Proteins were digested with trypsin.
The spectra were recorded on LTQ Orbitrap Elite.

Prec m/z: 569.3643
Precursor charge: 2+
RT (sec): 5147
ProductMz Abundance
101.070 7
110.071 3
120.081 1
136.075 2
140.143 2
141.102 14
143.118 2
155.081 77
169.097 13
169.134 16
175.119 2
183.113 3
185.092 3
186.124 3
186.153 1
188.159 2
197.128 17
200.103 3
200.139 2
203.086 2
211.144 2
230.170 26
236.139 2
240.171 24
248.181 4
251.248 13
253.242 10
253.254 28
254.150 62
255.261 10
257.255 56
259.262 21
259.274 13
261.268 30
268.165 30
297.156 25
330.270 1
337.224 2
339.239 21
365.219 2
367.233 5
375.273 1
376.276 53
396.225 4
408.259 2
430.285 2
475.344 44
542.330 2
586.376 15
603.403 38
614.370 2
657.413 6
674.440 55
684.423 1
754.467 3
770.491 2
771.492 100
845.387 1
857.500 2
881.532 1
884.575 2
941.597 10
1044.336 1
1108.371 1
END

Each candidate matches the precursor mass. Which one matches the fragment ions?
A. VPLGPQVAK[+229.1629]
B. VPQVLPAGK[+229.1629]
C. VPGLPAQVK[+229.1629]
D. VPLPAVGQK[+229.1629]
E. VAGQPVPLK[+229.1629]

The answer is C, VPGLPAQVK[+229.1629]. b and y ions with a match: 6 for A, 3 for B, 10 for C, 3 for D and 1 for E.

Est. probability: 99%
Peak assignments: imm. Q (101.070), int(PA-CO) (141.102), int(PG) (155.081), int(PA) (169.097), a2 (169.134), b2 (197.128), int(AQ) (200.103), int(LP) (211.144), intact tag (230.170), b3-H2O (236.139), b3 (254.150), int(PGL) (268.165), int(PAQ) (297.156), a4 (339.239), int(PGLP) (365.219), b4 (367.233), y1 (376.276), int(PAQV) (396.225), y2 (475.344), y3-NH3 (586.376), y3 (603.403), y4-NH3 (657.413), y4 (674.440), y5-NH3 (754.467), y5 (771.492), y6 (884.575), y7 (941.597)